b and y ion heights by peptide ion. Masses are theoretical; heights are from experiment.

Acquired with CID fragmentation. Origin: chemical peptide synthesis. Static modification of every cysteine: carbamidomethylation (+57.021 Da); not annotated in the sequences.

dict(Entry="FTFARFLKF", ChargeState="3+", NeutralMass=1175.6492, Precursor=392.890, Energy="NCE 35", peak_list={166.09: (1, "y_1"), 249.12: (9, "b_2"), 464.77: (100, "y_7++"), 506.29: (2, "b_8++"), 515.30: (25, "y_8++")})

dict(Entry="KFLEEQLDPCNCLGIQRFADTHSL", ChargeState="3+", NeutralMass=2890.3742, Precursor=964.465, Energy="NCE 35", peak_list={356.19: (4, "y_3"), 389.25: (2, "b_3"), 457.24: (11, "y_4"), 473.74: (2, "y_8++"), 502.26: (2, "b_8++"), 518.30: (3, "b_4"), 572.27: (4, "y_5"), 594.31: (1, "y_10++"), 622.82: (2, "y_11++"), 630.80: (1, "b_10++"), 643.30: (2, "y_6"), 647.34: (6, "b_5"), 679.36: (2, "y_12++"), 687.82: (2, "b_11++"), 759.38: (3, "y_13++"), 767.84: (3, "b_12++"), 775.40: (4, "b_6"), 790.37: (4, "y_7"), 816.40: (6, "y_14++"), 824.38: (4, "b_13++"), 852.89: (4, "b_14++"), 888.48: (13, "b_7"), 896.42: (6, "y_15++"), 909.43: (8, "b_15++"), 944.94: (100, "y_16++"), 946.47: (60, "y_8"), 1002.46: (13, "y_17++"), 1003.51: (63, "b_8"), 1051.51: (4, "b_17++"), 1059.00: (7, "y_18++"), 1074.53: (4, "y_9"), 1100.56: (2, "b_9"), 1123.03: (6, "y_19++"), 1125.05: (3, "b_18++"), 1160.56: (7, "b_19++"), 1187.62: (8, "y_10"), 1218.08: (66, "b_20++"), 1244.64: (7, "y_11"), 1252.07: (8, "y_21++"), 1260.59: (6, "b_10"), 1268.60: (15, "b_21++"), 1308.61: (12, "y_22++"), 1337.13: (3, "b_22++"), 1357.72: (2, "y_12"), 1374.64: (2, "b_11"), 1380.65: (2, "b_23++"), 1382.15: (6, "y_23++"), 1534.67: (2, "b_12"), 1888.88: (2, "y_16")})

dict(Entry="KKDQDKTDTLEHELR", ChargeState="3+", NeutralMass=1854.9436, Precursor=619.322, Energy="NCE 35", peak_list={175.12: (1, "y_1"), 257.20: (4, "b_2"), 277.66: (11, "y_4++"), 288.20: (41, "y_2"), 308.16: (1, "b_5++"), 342.18: (3, "y_5++"), 372.22: (9, "b_3"), 398.72: (6, "y_6++"), 417.25: (14, "y_3"), 422.73: (3, "b_7++"), 449.24: (25, "y_7++"), 480.24: (18, "b_8++"), 500.28: (4, "b_4"), 506.76: (7, "y_8++"), 530.77: (9, "b_9++"), 554.30: (51, "y_4"), 557.28: (10, "y_9++"), 587.31: (24, "b_10++"), 621.33: (5, "y_10++"), 651.83: (14, "b_11++"), 678.84: (5, "y_11++"), 683.35: (50, "y_5"), 720.36: (18, "b_12++"), 742.87: (9, "y_12++"), 743.40: (22, "b_6"), 784.88: (39, "b_13++"), 796.43: (19, "y_6"), 800.38: (56, "y_13++"), 841.42: (15, "b_14++"), 844.45: (2, "b_7"), 864.43: (100, "y_14++"), 897.48: (25, "y_7"), 959.48: (18, "b_8"), 1012.51: (11, "y_8"), 1060.53: (1, "b_9"), 1113.55: (9, "y_9"), 1173.61: (2, "b_10"), 1241.65: (2, "y_10"), 1302.65: (3, "b_11")})

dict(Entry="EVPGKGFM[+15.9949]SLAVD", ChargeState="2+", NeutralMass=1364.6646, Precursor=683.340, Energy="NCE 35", peak_list={233.11: (3, "y_2"), 304.15: (1, "y_3"), 504.27: (2, "y_5"), 531.77: (2, "b_10++"), 567.29: (12, "b_11++"), 568.31: (7, "b_6"), 569.28: (100, "y_11++"), 616.82: (26, "b_12++"), 618.82: (3, "y_12++"), 651.30: (3, "y_6"), 855.39: (1, "y_8"), 862.41: (2, "b_8"), 1062.53: (3, "b_10"), 1133.57: (7, "b_11"), 1137.56: (7, "y_11")})

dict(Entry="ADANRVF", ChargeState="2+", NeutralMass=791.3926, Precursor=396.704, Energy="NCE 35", peak_list={166.09: (89, "y_1"), 187.07: (32, "b_2"), 258.11: (8, "b_3"), 265.15: (9, "y_2"), 268.15: (2, "y_4++"), 303.67: (8, "y_5++"), 314.16: (20, "b_6++"), 361.19: (7, "y_6++"), 372.15: (4, "b_4"), 421.26: (9, "y_3"), 528.25: (10, "b_5"), 535.30: (21, "y_4"), 606.34: (72, "y_5"), 627.32: (100, "b_6"), 721.36: (4, "y_6")})